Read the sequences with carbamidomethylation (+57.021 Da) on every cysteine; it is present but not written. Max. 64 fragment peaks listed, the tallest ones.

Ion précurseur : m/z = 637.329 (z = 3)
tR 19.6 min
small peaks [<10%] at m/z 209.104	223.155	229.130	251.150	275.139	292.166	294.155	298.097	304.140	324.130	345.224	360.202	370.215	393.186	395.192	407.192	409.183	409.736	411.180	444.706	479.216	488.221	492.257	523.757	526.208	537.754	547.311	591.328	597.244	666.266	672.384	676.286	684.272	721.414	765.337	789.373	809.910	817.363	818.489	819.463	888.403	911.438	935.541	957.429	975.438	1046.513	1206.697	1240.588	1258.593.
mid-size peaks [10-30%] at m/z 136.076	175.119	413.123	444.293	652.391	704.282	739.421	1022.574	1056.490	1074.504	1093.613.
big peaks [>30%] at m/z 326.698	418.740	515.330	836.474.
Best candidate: YKDCHLASVPSHAVVAR
Confidence: almost certain, 99%
Other candidates: none
Modifications: only the fixed ones
Chemical formula: C83H132N26O24S
Calculated monoisotopic mass: 1908.9629 Da
Share of listed intensity explained: 91%
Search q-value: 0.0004
Neutral mass: 1908.965 Da
Order not shown by the fragments: Y1-K2, V15-A16
Ion assignments: 136.076 = immonium Y; 175.119 = y1; 209.104 = HA internal; 223.155 = HL-CO internal; 229.130 = y2-NH3; 251.150 = HL internal; 275.139 = b2-NH3; 292.166 = b2; 298.097 = CH internal; 326.698 = y6++; 345.224 = y3; 370.215 = y7++; 393.186 = PSHA internal; 407.192 = b3; 409.183 = b6++; 409.736 = y8-H2O++; 411.180 = CHL internal; 413.123 = DCH internal; 418.740 = y8++; 444.293 = y4; 444.706 = b7++; 479.216 = b8-H2O++; 488.221 = b8++; 492.257 = PSHAV internal; 515.330 = y5; 526.208 = DCHL internal; 537.754 = b9++; 547.311 = y11++; 591.328 = PSHAVV internal; 652.391 = y6; 672.384 = y13++; 676.286 = a5; 704.282 = b5; 721.414 = y7-H2O; 739.421 = y7; 789.373 = a6; 809.910 = y15++; 817.363 = b6; 836.474 = y8; 888.403 = b7; 935.541 = y9; 957.429 = b8-H2O; 975.438 = b8; 1022.574 = y10; 1046.513 = a9; 1056.490 = b9-H2O; 1074.504 = b9; 1093.613 = y11; 1206.697 = y12; 1240.588 = b11-H2O; 1258.593 = b11

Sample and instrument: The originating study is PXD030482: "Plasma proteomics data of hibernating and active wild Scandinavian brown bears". Species sampled: Ursus arctos arctos. Experimental condition: material: blood plasma (EDTA); extract: 50K MWCO filter permeate. The protein sample was treated with trypsin for digestion. Instrument and fragmentation method: Q Exactive HF, HCD.